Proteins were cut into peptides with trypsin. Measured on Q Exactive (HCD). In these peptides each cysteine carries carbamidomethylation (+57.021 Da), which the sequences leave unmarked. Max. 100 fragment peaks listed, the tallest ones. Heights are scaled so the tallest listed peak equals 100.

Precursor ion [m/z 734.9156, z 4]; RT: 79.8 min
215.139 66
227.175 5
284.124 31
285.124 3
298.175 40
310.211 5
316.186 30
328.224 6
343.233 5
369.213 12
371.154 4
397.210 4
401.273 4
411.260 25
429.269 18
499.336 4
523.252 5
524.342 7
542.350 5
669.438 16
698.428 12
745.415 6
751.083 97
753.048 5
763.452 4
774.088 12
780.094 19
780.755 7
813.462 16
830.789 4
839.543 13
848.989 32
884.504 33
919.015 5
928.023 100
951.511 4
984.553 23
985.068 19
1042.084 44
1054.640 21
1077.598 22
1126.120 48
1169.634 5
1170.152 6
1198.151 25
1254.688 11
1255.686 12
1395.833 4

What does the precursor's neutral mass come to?
Applying (m/z − 1.00728) × 4 yields 2935.633 Da.

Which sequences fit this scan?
{"TLTLLGSPADISAATEK[+114.0429]VSQGLGLRPVK": 0.99}

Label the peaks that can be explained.
343.23 = y3, 499.34 = y4, 669.44 = y6, 839.54 = y8, 1054.64 = y10, 1395.83 = y12, 698.43 = y12^2, 813.46 = y14^2, 848.99 = y15^2, 884.50 = y16^2, 928.02 = y17^2, 984.55 = y18^2, 1042.08 = y19^2, 1077.60 = y20^2, 1126.12 = y21^2, 751.08 = y21^3, 780.09 = y22^3, 1198.15 = y23^2, 1254.69 = y24^2, 215.14 = b2, 316.19 = b3, 429.27 = b4, 542.35 = b5, 1169.63 = b12, 919.02 = y17-H2O^2, 298.18 = b3-H2O, 411.26 = b4-H2O, 524.34 = b5-H2O, 951.51 = b10-H2O, 401.27 = a4, 227.18 = internal-LL, 284.12 = internal-PAD, 310.21 = internal-LTL-H2O, 328.22 = internal-LTL, 371.15 = internal-SPAD, 397.21 = internal-PADI

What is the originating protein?
E3 ubiquitin-protein ligase DTX3L (Dtx3l, Q3UIR3), residues 345 to 372.

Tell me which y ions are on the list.
y3, y4, y6, y8, y10, y12, y14, y15, y16, y17, y18, y19, y20, y21, y22, y23 and y24.